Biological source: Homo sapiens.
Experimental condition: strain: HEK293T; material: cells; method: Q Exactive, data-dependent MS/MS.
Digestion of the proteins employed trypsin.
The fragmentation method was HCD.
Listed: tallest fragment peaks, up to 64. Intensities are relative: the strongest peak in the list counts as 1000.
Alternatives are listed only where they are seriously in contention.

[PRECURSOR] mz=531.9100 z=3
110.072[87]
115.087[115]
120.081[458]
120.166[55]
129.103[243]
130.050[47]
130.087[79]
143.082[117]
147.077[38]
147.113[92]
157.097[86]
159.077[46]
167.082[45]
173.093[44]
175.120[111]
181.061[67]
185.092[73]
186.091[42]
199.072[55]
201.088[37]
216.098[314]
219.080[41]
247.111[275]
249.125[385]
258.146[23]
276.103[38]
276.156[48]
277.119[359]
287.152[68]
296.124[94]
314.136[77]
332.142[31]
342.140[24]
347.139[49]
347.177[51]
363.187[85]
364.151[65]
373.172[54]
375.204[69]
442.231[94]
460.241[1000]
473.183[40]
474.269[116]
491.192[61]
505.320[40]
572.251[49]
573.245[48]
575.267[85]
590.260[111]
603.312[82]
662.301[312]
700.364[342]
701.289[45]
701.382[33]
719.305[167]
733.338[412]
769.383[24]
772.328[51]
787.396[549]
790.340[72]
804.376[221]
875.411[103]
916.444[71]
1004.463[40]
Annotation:
ion	m/z
y1 +K	147.113
y2 +E	276.156
y3 +S	363.187
y4 +P	460.241
y5 +D	575.267
y6 +S	662.301
y7 +A	733.338
y8 +A	804.376
y9 +A	875.411
y10 +E	1004.463
b2 +SQ	216.098
b3 +M	347.139
b5 +SG	491.192
b6 +V	590.260
b7 +E	719.305
b8 +A	790.340
y1-H2O	129.103
y1-NH3	130.087
y2-H2O	258.146
y3-H2O^2+	173.093
y4-H2O	442.231
b2-NH3	199.072
b5-H2O	473.183
b6-H2O	572.251
b7-H2O	701.289
b8-H2O	772.328
int. AA-CO	115.087
int. AA	143.082
int. GV	157.097
int. AS	159.077
int. PS-H2O	167.082
int. PS	185.092
int. EA	201.088
int. MS	219.080
int. MSG	276.103
int. PSE-H2O	296.124
int. PSE	314.136
int. SGVE	373.172
Matches:
#1 SQMSGVEAAASDPSEK, high, 99%
Monoisotopic mass: 1592.6988 Da
Precursor error: +5.9 ppm
Protein: FK506-binding protein 15 (FKBP15, Q5T1M5)
Position in protein: 871-886